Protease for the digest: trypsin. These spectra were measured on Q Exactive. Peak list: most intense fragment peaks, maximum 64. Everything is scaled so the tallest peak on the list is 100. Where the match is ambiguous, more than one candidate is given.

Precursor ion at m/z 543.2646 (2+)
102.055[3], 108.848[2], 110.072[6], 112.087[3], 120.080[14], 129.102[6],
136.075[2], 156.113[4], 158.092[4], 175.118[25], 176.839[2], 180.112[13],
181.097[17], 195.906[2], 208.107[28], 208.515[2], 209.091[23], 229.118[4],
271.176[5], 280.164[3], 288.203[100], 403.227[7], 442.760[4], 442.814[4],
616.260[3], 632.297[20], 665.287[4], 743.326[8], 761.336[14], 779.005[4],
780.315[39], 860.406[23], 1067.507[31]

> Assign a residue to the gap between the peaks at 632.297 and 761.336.
Taking the difference yields 129.039, in agreement with glutamate (E), residue mass 129.043.

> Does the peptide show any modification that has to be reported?
Negative.

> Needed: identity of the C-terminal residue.
Arginine, i.e. R.

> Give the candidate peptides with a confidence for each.
QPVENDDLR
Posterior probability: 99%
Other contenders: none

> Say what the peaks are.
175.12 is y1 | 288.20 is y2 | 403.23 is y3 | 632.30 is y5 | 761.34 is y6 | 860.41 is y7 | 158.09 is y1-NH3 | 271.18 is y2-NH3 | 743.33 is y6-H2O | 208.11 is b2-H2O | 209.09 is b2-NH3 | 665.29 is b6-H2O | 780.32 is b7-H2O | 229.12 is internal VE | 102.06 is imm(E) | 112.09 is imm(R-NH3)

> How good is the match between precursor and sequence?
Since the calculated m/z is 543.2647, the error works out to -0.2 ppm.

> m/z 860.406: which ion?
m/z 860.406 is identified as y7, representing the last 7 residues (VENDDLR), charge 1+.